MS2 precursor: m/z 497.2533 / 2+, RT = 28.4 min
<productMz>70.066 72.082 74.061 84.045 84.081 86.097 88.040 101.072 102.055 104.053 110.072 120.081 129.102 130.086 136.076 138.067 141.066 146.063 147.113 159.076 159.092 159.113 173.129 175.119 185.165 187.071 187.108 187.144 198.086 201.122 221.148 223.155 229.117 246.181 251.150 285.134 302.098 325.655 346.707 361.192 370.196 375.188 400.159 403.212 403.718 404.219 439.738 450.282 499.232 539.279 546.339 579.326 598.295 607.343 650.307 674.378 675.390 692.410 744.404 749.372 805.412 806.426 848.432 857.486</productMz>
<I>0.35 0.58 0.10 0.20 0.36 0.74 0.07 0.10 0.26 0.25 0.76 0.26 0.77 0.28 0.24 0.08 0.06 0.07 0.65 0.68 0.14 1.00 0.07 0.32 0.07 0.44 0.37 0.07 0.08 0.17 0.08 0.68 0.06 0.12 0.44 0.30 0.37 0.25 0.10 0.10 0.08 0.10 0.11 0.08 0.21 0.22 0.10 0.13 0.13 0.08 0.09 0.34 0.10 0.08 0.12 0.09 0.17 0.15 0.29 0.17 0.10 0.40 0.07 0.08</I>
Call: DADIEFRK (99%)
Mods: none; Calculated mass: 992.4927 Da; Mass error: -0.7 ppm; Explained intensity: 40%; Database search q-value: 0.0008; From protein: Poly(ADP-ribose) glycohydrolase (PARG, Q86W56); Neutral mass: 992.492 Da; Residues whose order the peaks leave open: F6-R7
Peak assignments: imm E-18 (84.045); imm K-17 (84.081); imm L/I (86.097); a1 (88.040); imm E (102.055); imm F (120.081); y1-18 (129.102); y1-17 (130.086); y1 (147.113); a2 (159.076); b2 (187.071); b3 (302.098); y5^2 (346.707); y6^2 (404.219); y7^2 (439.738); y3 (450.282); y4 (579.326); y5-17 (675.390); y5 (692.410)
Probable co-eluting peptide: HIHFDVVK, charge 2, m/z 497.78; its peaks: y2 (246.181); b2 (251.150); y5 (607.343); b5 (650.307); y6 (744.404); b6 (749.372); y7 (857.486)

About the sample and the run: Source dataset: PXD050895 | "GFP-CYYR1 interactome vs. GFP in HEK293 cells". This one is from Homo sapiens. Experimental condition: strain: HEK293; material: cell lysate; extract: GFP-Trap affinity pull-down. The protease here was trypsin. Precursors were fragmented using HCD; instrument: Q Exactive HF-X.